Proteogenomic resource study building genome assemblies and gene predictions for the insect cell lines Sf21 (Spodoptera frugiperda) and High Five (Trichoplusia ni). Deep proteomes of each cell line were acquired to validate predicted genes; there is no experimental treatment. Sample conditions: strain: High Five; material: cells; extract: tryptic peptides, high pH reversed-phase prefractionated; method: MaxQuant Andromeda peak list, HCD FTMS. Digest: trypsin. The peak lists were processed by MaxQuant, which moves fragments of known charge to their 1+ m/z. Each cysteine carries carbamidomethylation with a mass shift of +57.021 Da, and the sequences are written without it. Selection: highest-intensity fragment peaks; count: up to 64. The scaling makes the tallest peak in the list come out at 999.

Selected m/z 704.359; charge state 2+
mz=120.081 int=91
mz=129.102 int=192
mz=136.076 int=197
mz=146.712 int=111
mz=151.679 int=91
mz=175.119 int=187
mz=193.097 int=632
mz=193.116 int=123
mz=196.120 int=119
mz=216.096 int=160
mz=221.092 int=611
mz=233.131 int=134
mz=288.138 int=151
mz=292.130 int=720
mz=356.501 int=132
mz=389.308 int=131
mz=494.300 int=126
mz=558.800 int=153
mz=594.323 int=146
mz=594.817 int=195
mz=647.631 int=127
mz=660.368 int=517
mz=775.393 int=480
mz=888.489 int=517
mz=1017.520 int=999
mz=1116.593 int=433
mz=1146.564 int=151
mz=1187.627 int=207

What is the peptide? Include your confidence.
#1 GYAVEIDKLEDR [0.99]

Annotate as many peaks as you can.
1017.520 = y8, 292.130 = b3, 193.097 = a2, 221.092 = b2, 660.368 = y5, 888.489 = y7, 775.393 = y6, 1116.593 = y9, 1187.627 = y10, 136.076 = Imm-Y, 175.119 = y1, 558.800 = y9^2, 594.323 = y10^2

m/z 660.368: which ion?
m/z 660.368 is y5: the last 5 residues (KLEDR), charge 1+.

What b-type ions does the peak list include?
b2 and b3.